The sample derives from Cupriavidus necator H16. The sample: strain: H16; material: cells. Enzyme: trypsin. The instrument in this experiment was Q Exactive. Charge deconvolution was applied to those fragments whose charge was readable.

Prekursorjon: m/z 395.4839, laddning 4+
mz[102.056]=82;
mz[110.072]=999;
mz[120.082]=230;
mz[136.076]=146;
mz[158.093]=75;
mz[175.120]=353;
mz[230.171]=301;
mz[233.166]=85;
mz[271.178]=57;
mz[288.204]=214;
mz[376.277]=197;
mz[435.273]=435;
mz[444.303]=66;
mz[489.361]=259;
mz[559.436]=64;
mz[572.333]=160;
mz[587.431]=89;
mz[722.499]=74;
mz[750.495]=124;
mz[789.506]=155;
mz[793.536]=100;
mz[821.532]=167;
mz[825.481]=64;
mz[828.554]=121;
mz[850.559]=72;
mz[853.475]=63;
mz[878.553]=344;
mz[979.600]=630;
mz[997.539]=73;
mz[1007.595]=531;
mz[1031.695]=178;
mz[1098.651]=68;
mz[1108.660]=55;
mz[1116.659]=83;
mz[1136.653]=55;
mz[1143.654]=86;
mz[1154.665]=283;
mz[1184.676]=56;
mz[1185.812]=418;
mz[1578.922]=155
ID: (+229.16)-K(+229.16)YAGEHFLR
P(correct): 0.99
Modifications: a TMT 6/10/11-plex tag on the N-terminus and a TMT 6/10/11-plex tag on K1
Elemental formula: C68[13C]8H117N17[15N]2O17
Theoretical neutral mass: 1577.9084 Da
Mass error: -1.2 ppm
From protein: Fructose-1,6-bisphosphate aldolase (fba, Q0KE54)
Location: 55-63
Observed mass: 1577.906 Da
Marked peaks: 110.072 = immonium H, 979.600 = a5, 1007.595 = b5, 435.273 = y3, 175.120 = y1, 878.553 = b4, 230.171 = cleaved tag, 120.082 = immonium F, 288.204 = y2, 821.532 = b3, 572.333 = y4, 1578.922 = prec, 136.076 = immonium Y, 750.495 = b2, 793.536 = a3, 587.431 = b1, 102.056 = immonium E, 158.093 = y1-NH3, 722.499 = a2, 850.559 = a4, 559.436 = a1, 271.178 = y2-NH3